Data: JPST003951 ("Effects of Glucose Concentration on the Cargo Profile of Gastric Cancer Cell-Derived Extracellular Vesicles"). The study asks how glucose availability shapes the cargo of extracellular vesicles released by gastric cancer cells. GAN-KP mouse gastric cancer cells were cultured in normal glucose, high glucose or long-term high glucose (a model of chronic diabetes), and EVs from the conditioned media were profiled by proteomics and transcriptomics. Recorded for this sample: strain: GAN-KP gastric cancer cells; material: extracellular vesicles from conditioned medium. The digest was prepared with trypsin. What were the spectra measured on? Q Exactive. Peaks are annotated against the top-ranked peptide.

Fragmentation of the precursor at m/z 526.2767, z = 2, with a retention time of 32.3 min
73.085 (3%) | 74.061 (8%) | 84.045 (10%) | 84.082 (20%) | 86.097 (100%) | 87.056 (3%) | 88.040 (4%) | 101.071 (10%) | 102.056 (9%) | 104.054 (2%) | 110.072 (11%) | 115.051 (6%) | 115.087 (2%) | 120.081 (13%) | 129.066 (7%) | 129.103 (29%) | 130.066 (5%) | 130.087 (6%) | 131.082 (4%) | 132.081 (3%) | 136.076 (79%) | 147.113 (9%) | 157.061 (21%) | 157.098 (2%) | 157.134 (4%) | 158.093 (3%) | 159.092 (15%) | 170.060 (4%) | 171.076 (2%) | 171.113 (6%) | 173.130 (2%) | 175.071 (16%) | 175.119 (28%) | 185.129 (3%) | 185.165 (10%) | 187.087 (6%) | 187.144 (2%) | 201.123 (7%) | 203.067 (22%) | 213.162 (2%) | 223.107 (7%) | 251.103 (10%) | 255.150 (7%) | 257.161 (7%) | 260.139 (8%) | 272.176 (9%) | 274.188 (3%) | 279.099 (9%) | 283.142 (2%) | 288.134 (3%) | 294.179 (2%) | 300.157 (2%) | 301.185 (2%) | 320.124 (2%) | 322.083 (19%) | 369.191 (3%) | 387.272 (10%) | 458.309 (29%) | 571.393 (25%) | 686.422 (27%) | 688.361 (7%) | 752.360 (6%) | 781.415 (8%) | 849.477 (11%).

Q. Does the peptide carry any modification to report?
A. No modification to report.

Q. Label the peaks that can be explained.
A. 86.097 = immonium L/I | 136.076 = immonium Y | 458.309 = y4 | 175.119 = y1 | 686.422 = y6 | 571.393 = y5 | 203.067 = b2 | 175.071 = a2 | 849.477 = y7 | 251.103 = int DY-CO | 387.272 = y3 | 185.165 = int LV-CO | 279.099 = int DY | 257.161 = y2-NH3 | 88.040 = immonium D | 157.134 = int IA-CO | 158.093 = y1-NH3 | 274.188 = y2 | 185.129 = int IA | 300.157 = int DIA | 213.162 = int LV

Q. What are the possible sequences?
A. SDYDIALVR
Posterior probability: 0.99

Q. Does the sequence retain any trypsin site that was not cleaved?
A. Zero.